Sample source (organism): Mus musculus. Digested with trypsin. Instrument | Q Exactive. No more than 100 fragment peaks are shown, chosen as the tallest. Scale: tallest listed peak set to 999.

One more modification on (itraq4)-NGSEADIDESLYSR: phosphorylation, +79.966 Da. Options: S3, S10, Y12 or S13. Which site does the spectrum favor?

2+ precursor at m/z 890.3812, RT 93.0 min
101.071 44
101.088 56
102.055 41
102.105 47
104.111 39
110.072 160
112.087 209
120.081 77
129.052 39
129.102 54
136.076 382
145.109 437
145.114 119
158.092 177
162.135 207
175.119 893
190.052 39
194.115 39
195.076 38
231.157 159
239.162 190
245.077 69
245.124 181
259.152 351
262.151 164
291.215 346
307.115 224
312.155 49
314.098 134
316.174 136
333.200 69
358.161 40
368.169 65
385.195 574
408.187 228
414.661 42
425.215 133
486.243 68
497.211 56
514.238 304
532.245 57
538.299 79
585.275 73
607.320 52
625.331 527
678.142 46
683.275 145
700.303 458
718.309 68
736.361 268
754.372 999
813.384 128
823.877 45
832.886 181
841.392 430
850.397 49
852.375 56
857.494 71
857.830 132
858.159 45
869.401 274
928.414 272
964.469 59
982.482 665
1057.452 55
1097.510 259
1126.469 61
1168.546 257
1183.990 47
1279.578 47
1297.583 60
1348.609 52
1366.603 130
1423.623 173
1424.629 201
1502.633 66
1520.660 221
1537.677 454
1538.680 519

The ions y5 at 625.331, y6 at 754.372 and y8 at 982.482 fit S3 and not S10. The modification must be on S3, not on Y12, to fit y5 at 625.331, y6 at 754.372 and y8 at 982.482. Agreement with y5 at 625.331, y6 at 754.372 and y8 at 982.482 is found for S3 but not for S13. S3 bears the modification, and the peptide is (itraq4)-NGS(ph)EADIDESLYSR.

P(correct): 99%
What each peak is: 175.119 = y1; 262.151 = y2; 425.215 = y3; 538.299 = y4; 625.331 = y5; 754.372 = y6; 869.401 = y7; 982.482 = y8; 1097.510 = y9; 1168.546 = y10; 1297.583 = y11; 259.152 = b1; 316.174 = b2; 158.092 = y1-17; 245.124 = y2-17; 408.187 = y3-17; 607.320 = y5-18; 736.361 = y6-18; 852.375 = y7-17; 964.469 = y8-18; 1279.578 = y11-18; 1366.603 = y12-98; 1423.623 = y13-98; 385.195 = b3-98; 514.238 = b4-98; 585.275 = b5-98; 700.303 = b6-98; 813.384 = b7-98; 928.414 = b8-98; 1057.452 = b9-98; 231.157 = a1; 841.392 = parent-98^2+; 245.077 = int. DE; 358.161 = int. IDE; 102.055 = Imm-E; 112.087 = Imm-R-17; 136.076 = Imm-Y; 145.109 = cleaved tag; 1424.629 = y13-98 13C